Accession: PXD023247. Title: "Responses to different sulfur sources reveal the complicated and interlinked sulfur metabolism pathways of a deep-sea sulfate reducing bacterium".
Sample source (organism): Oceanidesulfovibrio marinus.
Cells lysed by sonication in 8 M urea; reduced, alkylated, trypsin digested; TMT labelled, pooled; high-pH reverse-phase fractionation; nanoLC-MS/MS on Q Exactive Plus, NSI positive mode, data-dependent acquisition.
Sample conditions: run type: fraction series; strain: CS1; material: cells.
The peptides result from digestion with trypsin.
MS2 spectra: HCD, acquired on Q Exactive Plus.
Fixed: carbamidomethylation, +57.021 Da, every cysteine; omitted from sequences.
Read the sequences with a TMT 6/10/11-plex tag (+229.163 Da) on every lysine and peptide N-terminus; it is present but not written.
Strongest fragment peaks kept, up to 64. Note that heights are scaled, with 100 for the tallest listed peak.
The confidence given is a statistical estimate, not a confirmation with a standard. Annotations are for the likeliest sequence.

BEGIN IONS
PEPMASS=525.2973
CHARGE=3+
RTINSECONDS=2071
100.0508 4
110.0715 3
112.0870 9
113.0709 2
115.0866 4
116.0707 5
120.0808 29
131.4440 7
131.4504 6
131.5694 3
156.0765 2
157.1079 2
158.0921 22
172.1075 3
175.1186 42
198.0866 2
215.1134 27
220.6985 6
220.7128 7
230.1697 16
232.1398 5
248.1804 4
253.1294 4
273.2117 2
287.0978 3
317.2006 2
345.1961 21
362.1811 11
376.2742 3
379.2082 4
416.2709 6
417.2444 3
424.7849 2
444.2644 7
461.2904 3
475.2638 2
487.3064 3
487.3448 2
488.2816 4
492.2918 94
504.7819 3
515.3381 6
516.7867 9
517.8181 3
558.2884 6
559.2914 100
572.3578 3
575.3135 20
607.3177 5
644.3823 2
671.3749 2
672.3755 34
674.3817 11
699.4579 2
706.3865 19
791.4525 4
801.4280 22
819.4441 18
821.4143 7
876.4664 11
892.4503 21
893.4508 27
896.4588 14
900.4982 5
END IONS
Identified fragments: {"y1 +R": 175.12, "y3 +IE": 417.24, "y4 +A": 488.28, "y5 +S": 575.31, "y6 +V": 674.38, "b1 +S": 317.20, "b2 +V": 416.27, "b3 +V": 515.34, "b4 +G": 572.36, "b7 +GGD": 801.43, "b8 +V": 900.50, "y1-H2O": 157.11, "y1-NH3": 158.09, "y5-NH3": 558.29, "a3": 487.34, "int GGGD": 287.10, "Imm-R-NH3": 112.09, "whole tag": 230.17}
ID: SVVGGGDVVSAIER (99%)
Error: +1.7 ppm
Explained intensity: 25%
Cleavages seen: 10 of 13
Source protein: Phosphoglycerate kinase (pgk, A0A6P1ZLI5)
Location: 341-354
Neutral mass: 1572.870 Da